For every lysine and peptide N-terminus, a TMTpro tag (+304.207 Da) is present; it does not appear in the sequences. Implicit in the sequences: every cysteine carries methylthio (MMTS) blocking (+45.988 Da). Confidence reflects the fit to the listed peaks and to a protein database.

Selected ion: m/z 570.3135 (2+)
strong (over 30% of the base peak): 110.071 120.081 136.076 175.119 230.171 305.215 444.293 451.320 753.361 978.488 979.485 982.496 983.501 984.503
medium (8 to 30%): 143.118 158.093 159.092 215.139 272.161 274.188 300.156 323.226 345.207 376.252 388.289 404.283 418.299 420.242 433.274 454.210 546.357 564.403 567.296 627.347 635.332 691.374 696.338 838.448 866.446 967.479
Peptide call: CLEGLVR
Estimated confidence: 99%
Also possible: none in contention
PTMs: only the fixed ones; Theoretical neutral mass: 1138.6163 Da; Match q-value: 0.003; From protein: Phenylalanine--tRNA ligase beta subunit (FARSB, Q9NSD9); Protein's organism: Homo sapiens; Neutral mass: 1138.612 Da; Order not shown by the fragments: none
Peak labels: 175.12 (y1), 444.29 (y4), 305.22 (tag ion), 753.36 (b4), 300.16 (int. LEG), 696.34 (b3), 158.09 (y1-NH3), 866.45 (b5), 838.45 (a5), 567.30 (b2), 274.19 (y2), 454.21 (b1)

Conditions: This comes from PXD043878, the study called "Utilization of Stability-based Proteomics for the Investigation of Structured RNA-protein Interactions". The sample was taken from Homo sapiens. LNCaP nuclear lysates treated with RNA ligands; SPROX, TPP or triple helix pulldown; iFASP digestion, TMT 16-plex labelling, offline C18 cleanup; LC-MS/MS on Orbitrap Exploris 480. Recorded for this sample: strain: LNCaP; material: nuclear lysate. Cleaved with trypsin. Acquisition details: instrument Orbitrap Exploris 480, fragmentation HCD.